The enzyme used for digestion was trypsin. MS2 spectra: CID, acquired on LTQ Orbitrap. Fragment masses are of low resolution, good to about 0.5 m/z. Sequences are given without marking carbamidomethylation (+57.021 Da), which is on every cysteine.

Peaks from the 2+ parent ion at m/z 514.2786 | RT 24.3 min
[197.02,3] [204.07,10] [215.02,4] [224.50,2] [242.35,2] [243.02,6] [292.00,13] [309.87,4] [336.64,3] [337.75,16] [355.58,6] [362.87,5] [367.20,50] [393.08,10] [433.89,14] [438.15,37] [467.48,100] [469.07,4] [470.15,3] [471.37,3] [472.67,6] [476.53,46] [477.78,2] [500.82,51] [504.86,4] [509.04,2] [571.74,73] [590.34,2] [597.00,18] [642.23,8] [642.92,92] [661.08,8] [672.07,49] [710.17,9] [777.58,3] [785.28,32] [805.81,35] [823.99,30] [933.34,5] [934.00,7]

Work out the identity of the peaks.
204.07 (y2 +KG); 367.20 (y3 +Y); 438.15 (y4 +A); 509.04 (y5 +A); 672.07 (y6 +Y); 336.64 (y6²⁺); 785.28 (y7 +I); 393.08 (y7²⁺); 243.02 (b2 +EI); 590.34 (b5 +IYA); 661.08 (b6 +A); 215.02 (a2)

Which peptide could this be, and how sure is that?
EIIYAAYKG - 0.99

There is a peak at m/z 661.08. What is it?
The ion observed at m/z 661.08 is b6. It represents the first 6 residues (EIIYAA), charge 1+.

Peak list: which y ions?
y2, y3, y4, y5, y6 and y7.

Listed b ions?
b2, b5 and b6.